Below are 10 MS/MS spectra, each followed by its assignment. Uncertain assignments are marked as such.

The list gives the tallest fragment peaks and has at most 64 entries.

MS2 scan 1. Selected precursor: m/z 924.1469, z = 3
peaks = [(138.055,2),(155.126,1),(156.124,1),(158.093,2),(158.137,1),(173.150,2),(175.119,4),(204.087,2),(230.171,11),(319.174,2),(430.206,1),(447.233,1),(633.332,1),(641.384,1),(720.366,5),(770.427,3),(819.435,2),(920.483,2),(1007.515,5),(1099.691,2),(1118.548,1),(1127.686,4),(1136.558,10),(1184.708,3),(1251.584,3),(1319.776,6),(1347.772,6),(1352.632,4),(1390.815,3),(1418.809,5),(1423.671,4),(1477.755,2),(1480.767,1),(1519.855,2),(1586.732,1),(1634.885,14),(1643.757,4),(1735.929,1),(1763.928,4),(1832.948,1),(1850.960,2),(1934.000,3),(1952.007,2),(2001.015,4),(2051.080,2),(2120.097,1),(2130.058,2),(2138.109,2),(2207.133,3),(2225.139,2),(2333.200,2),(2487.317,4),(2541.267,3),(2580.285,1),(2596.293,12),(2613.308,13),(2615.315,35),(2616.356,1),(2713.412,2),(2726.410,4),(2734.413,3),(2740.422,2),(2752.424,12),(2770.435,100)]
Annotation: no ion series assigned
Possible peptides: unassigned

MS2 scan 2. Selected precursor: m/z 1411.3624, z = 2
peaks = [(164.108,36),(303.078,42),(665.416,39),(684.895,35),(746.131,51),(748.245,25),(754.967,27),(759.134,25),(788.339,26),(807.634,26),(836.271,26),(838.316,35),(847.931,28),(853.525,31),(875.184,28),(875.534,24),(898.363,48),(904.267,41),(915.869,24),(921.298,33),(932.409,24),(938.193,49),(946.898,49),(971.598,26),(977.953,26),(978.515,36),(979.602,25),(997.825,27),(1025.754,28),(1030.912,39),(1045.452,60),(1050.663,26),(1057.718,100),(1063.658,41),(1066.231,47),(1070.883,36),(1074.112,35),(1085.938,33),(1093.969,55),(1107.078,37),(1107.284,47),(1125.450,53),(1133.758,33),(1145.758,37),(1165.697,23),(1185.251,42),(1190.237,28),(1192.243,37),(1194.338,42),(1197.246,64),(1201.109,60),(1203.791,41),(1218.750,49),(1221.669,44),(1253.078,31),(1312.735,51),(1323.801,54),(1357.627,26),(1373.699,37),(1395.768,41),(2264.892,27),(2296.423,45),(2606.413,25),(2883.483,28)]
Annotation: no ion series assigned
Possible peptides: no confident match

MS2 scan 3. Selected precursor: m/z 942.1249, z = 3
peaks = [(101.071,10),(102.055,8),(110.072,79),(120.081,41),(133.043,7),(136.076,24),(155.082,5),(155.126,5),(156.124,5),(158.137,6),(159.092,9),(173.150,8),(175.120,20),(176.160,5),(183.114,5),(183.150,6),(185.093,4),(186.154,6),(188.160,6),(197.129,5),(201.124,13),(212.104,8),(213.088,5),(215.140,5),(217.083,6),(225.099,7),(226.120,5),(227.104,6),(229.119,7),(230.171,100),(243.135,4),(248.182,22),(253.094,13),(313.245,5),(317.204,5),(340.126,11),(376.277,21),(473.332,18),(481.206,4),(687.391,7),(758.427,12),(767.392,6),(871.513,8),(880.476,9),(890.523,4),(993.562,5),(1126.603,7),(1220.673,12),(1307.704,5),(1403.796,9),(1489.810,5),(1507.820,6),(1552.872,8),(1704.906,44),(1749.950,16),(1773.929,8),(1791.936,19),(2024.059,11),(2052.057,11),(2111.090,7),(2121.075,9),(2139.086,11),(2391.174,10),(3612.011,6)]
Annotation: no ion series assigned
Possible peptides: not identified

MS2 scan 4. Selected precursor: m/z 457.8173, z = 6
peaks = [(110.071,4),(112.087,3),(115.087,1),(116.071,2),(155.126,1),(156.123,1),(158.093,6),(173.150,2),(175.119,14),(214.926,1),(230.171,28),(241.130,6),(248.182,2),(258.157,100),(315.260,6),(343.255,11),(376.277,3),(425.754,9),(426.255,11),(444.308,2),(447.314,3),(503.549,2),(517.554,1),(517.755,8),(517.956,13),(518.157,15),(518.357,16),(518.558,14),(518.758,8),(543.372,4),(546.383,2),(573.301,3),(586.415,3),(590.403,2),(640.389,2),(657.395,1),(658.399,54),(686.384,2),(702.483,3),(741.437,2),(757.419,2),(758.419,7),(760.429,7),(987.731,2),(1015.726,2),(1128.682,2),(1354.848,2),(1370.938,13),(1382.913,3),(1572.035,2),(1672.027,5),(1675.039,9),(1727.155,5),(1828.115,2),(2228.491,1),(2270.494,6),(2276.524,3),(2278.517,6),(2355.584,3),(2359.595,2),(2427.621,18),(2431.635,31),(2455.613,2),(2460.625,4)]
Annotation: no ion series assigned
Possible peptides: none found

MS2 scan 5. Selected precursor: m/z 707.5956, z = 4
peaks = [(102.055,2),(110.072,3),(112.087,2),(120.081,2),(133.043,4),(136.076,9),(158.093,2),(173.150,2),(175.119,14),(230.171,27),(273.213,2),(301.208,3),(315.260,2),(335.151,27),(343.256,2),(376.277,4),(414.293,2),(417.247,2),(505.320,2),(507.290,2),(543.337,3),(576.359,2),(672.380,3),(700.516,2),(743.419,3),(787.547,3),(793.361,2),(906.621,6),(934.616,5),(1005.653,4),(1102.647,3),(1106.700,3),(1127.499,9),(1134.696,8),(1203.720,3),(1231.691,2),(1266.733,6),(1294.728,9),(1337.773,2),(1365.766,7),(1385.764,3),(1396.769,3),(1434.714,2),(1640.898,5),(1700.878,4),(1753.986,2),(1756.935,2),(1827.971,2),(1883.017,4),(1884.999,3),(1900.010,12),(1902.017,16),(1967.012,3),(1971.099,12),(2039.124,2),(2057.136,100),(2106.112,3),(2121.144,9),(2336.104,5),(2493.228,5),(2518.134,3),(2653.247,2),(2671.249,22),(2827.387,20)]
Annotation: 175.119 (y(1) +R) | 335.151 (y(2) +C[+57.0215]) | 1127.499 (y(6)) | 343.256 (b(1) +[+229.1629]-L) | 700.516 (b(2) +K[+229.1629]) | 787.547 (b(3) +S) | 934.616 (b(4) +F) | 1005.653 (b(5) +A) | 1134.696 (b(6) +E) | 1294.728 (b(7) +C[+57.0215]) | 1365.766 (b(8) +A) | 1700.878 (b(11) +YGD) | 2493.228 (b(15)) | 2653.247 (b(16) +C[+57.0215]) | 158.093 (y(1)-NH3) | 315.260 (a(1)) | 906.621 (a(4)) | 1106.700 (a(6)) | 1266.733 (a(7)) | 1337.773 (a(8)) | 2827.387 (precursor) | 793.361 (int. DC[+57.0215]C[+57.0215]K[+229.1629]) | 102.055 (imm(E)) | 112.087 (imm(R-NH3)) | 120.081 (imm(F)) | 133.043 (imm(C(cam))) | 136.076 (imm(Y)) | 230.171 (tag ion)
Possible peptides:
  [+229.1629]-LK[+229.1629]SFAEC[+57.0215]AYGDC[+57.0215]C[+57.0215]K[+229.1629]DC[+57.0215]R (confidence 0.99)
Mods: a TMT 6/10/11-plex tag on the N-terminus, a TMT 6/10/11-plex tag on K2, carbamidomethylation on C7, carbamidomethylation on C12, carbamidomethylation on C13, a TMT 6/10/11-plex tag on K14 and carbamidomethylation on C16
Order not fixed by the main ion series: Y9-D11, C12-D15

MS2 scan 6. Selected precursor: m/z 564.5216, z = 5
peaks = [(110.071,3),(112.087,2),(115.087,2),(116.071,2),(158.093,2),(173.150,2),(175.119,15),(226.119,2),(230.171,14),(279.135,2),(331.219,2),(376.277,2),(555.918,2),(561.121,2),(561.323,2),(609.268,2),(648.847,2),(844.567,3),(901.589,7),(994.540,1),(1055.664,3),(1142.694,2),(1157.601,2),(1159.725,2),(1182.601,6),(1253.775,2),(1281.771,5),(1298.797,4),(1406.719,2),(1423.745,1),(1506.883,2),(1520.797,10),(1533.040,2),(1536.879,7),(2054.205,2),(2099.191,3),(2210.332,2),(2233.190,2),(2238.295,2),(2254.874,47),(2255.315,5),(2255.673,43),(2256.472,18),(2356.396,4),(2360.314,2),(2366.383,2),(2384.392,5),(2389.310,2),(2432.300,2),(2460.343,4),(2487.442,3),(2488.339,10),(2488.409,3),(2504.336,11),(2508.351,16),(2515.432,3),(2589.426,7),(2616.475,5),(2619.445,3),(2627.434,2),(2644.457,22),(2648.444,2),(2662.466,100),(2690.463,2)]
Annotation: 175.119 (y(1) +R) | 609.268 (y(5)) | 1182.601 (y(8) +SK[+229.1629]E) | 1423.745 (y(10) +QI) | 1520.797 (y(11) +P) | 2389.310 (y(18)) | 331.219 (b(1) +[+229.1629]-T) | 844.567 (b(4) +VGK[+229.1629]) | 901.589 (b(5) +G) | 1055.664 (b(7) +PG) | 1142.694 (b(8) +S) | 1298.797 (b(9) +R) | 2210.332 (b(15)) | 2384.392 (b(17) +SS) | 2515.432 (b(18) +M) | 2644.457 (b(19) +E) | 158.093 (y(1)-NH3) | 1406.719 (y(10)-NH3) | 1281.771 (b(9)-NH3) | 1506.883 (b(11)-NH3) | 2366.383 (b(17)-H2O) | 2627.434 (b(19)-NH3) | 2356.396 (a(17)) | 2487.442 (a(18)) | 2616.475 (a(19)) | 561.121 (precursor-NH3^5+) | 112.087 (imm(R-NH3)) | 230.171 (tag ion) | 561.323 (precursor-NH3^5+ isotope)
Possible peptides:
  [+229.1629]-TVGK[+229.1629]GPGSRPQISK[+229.1629]ESSMER (confidence 0.99)
Mods: a TMT 6/10/11-plex tag on the N-terminus, a TMT 6/10/11-plex tag on K4 and a TMT 6/10/11-plex tag on K14
Order not fixed by the main ion series: G3-K4, P6-G7, Q11-I12, S13-E15

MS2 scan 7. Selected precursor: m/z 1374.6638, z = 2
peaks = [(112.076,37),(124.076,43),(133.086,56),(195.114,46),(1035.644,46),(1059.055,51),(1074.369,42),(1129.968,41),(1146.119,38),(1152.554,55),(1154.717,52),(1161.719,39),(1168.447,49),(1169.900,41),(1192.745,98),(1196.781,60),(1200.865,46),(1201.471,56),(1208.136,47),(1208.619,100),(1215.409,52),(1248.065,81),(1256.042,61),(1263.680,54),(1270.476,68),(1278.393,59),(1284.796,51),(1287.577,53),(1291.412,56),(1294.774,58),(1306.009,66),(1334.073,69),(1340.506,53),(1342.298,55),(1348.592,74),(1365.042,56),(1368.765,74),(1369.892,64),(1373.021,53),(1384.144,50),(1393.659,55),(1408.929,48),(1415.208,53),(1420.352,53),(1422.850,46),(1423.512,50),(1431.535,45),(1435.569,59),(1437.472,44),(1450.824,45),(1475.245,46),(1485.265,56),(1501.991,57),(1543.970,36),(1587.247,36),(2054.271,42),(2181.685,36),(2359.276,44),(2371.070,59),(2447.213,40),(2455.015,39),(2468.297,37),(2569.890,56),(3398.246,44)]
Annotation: 1152.554 (y(7)) | 1208.619 (b(8))
Possible peptides:
  [+229.1629]-HM[+15.9949]NVTHSRM[+15.9949]QIC[+57.0215]DQC[+57.0215]GK[+229.1629]R (confidence 0.55)
  [+229.1629]-GSRMNGLPSPTHSAHC[+57.0215]SFYRTR (confidence 0.10)
  none of these (confidence 0.35)

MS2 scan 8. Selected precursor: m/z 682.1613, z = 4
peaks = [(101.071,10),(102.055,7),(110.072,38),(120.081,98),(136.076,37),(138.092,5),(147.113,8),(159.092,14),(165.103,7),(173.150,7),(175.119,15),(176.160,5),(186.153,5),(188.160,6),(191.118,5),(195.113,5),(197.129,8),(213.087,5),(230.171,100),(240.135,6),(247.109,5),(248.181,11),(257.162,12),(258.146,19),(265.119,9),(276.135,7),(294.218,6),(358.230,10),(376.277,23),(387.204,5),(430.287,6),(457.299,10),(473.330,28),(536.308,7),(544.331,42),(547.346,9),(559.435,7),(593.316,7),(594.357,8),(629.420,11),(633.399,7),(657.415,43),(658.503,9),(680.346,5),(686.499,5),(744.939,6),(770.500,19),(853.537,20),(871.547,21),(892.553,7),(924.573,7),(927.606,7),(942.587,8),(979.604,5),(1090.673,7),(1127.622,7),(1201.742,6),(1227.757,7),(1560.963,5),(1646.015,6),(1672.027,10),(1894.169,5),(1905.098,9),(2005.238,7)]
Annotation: 175.119 (y(1) +R) | 358.230 (b(2) +[+229.1629]-AG) | 457.299 (b(3) +V) | 544.331 (b(4) +S) | 657.415 (b(5) +L) | 629.420 (a(5)) | 102.055 (imm(E)) | 120.081 (imm(F)) | 159.092 (imm(W)) | 230.171 (tag ion)
Possible peptides:
  [+229.1629]-AGVSLAVVTEFAWVLAPRPK[+229.1629]R (confidence 0.85)
  none of these (confidence 0.15)
Mods: a TMT 6/10/11-plex tag on the N-terminus and a TMT 6/10/11-plex tag on K20
Order not fixed by the main ion series: A1-G2, A6-K20

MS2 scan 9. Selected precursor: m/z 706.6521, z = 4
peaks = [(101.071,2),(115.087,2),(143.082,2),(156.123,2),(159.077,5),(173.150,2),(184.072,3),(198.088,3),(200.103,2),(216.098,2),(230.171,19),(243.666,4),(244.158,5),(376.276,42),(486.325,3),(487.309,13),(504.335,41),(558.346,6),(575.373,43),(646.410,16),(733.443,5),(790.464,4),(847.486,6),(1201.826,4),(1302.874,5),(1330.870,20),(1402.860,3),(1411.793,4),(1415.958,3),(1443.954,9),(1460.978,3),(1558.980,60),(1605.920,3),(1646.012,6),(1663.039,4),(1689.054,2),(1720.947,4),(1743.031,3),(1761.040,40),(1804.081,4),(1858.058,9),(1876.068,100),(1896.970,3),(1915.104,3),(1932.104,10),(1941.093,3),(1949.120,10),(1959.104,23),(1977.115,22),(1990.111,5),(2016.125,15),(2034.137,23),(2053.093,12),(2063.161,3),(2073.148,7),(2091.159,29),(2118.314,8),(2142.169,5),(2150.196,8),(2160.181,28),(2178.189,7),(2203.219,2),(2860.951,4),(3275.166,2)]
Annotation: 376.276 (y(1) +K[+229.1629]) | 504.335 (y(2) +Q) | 575.373 (y(3) +A) | 646.410 (y(4) +A) | 733.443 (y(5) +S) | 790.464 (y(6) +G) | 847.486 (y(7) +G) | 1201.826 (b(5)) | 1330.870 (b(6) +E) | 1443.954 (b(7) +I) | 1558.980 (b(8) +D) | 1646.012 (b(9) +S) | 1761.040 (b(10) +D) | 1876.068 (b(11) +D) | 1977.115 (b(12) +T) | 2034.137 (b(13) +G) | 2091.159 (b(14) +G) | 2178.189 (b(15) +S) | 486.325 (y(2)-H2O) | 487.309 (y(2)-NH3) | 244.158 (y(2)-NH3^2+) | 558.346 (y(3)-NH3) | 1743.031 (b(10)-H2O) | 1858.058 (b(11)-H2O) | 1959.104 (b(12)-H2O) | 2016.125 (b(13)-H2O) | 2073.148 (b(14)-H2O) | 2160.181 (b(15)-H2O) | 1302.874 (a(6)) | 1415.958 (a(7)) | 1949.120 (a(12)) | 2063.161 (a(14)) | 2150.196 (a(15)) | 115.087 (int. AA-CO) | 143.082 (int. AA) | 159.077 (int. SA) | 198.088 (int. TGG-H2O) | 200.103 (int. AQ) | 216.098 (int. TGG) | 101.071 (imm(Q)) | 230.171 (tag ion)
Possible peptides:
  [+229.1629]-VK[+229.1629]K[+229.1629]SAEIDSDDTGGSAAQK[+229.1629] (confidence 0.99)
Mods: a TMT 6/10/11-plex tag on the N-terminus, a TMT 6/10/11-plex tag on K2, a TMT 6/10/11-plex tag on K3 and a TMT 6/10/11-plex tag on K19
Order not fixed by the main ion series: V1-A5

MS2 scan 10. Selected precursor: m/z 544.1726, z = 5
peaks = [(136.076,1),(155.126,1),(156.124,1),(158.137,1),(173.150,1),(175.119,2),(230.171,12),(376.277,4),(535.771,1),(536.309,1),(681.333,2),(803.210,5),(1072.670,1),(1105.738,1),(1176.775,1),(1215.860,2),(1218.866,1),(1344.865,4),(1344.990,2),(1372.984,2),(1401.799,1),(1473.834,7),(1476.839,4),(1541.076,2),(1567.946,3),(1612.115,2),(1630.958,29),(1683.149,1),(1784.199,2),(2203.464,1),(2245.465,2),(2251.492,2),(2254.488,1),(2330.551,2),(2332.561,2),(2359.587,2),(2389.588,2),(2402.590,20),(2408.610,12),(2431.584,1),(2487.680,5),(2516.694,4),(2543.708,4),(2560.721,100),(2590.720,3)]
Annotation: no ion series assigned
Possible peptides: none found

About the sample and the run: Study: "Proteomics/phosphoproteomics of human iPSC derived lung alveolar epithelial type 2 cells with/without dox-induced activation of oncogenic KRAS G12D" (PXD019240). The analysed material came from Homo sapiens. Proteolytic enzyme: trypsin. The mass spectrometer was Q Exactive HF-X. Fragment m/z values are singly charged equivalents where a charge could be assigned, and as recorded otherwise.